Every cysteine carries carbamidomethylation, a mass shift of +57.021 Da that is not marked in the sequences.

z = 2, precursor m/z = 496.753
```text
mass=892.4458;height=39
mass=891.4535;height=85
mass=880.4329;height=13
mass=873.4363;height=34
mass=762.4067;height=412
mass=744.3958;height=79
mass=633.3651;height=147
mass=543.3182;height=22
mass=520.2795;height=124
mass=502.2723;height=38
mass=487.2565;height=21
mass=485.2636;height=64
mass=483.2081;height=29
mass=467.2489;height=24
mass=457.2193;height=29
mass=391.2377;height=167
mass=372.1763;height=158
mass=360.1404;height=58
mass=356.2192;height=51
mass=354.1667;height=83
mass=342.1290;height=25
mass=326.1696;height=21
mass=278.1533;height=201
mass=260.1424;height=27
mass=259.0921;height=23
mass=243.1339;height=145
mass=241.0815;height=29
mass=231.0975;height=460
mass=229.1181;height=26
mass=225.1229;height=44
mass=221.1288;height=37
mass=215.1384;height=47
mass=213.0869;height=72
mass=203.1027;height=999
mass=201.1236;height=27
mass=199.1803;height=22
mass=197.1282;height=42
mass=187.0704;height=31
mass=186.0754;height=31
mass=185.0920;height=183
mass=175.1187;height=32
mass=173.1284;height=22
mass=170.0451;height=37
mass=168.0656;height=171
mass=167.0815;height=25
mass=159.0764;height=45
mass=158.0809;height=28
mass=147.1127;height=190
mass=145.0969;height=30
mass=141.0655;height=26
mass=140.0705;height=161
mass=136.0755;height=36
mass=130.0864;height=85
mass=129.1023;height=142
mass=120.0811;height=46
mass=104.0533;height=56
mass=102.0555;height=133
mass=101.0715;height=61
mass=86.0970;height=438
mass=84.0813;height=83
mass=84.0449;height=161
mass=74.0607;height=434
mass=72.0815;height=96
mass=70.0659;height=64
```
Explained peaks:
  147.1127 y_1 +K
  278.1533 y_2 +M
  391.2377 y_3 +L
  520.2795 y_4 +E
  633.3651 y_5 +L
  762.4067 y_6 +E
  891.4535 y_7 +E
  231.0975 b_2 +TE
  360.1404 b_3 +E
  129.1023 y_1-H2O
  130.0864 y_1-NH3
  260.1424 y_2-H2O
  502.2723 y_4-H2O
  744.3958 y_6-H2O
  873.4363 y_7-H2O
  213.0869 b_2-H2O
  342.1290 b_3-H2O
  74.0607 a_1
  203.1027 a_2
  215.1384 internal EL-CO
  225.1229 internal EL-H2O
  241.0815 internal EE-H2O
  243.1339 internal EL
  259.0921 internal EE
  354.1667 internal EEL-H2O
  356.2192 internal LEL
  372.1763 internal EEL
  485.2636 internal ELEL
  487.2565 internal LELM
  84.0449 imm E-H2O
  84.0813 imm K-NH3
  86.0970 imm L/I
  102.0555 imm E
  104.0533 imm M
Best hit: TEELELMK
Certainty: confident, 99%
Elemental formula: C42H73N9O16S; Bond coverage: 7 of 7; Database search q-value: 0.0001; Species: Giardia intestinalis; Residues the ladder does not order: none

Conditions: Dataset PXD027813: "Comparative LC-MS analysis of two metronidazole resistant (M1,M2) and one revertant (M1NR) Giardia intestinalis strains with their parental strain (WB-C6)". Taxon: Giardia lamblia ATCC 50803. Sample details: material: trophozoite cells; medium: TYI-S-33; strain: WB-C6; genotype: parental, metronidazole sensitive. The proteins had been digested by trypsin. Mass spectrometer: Q Exactive Plus. Fragmentation method: HCD.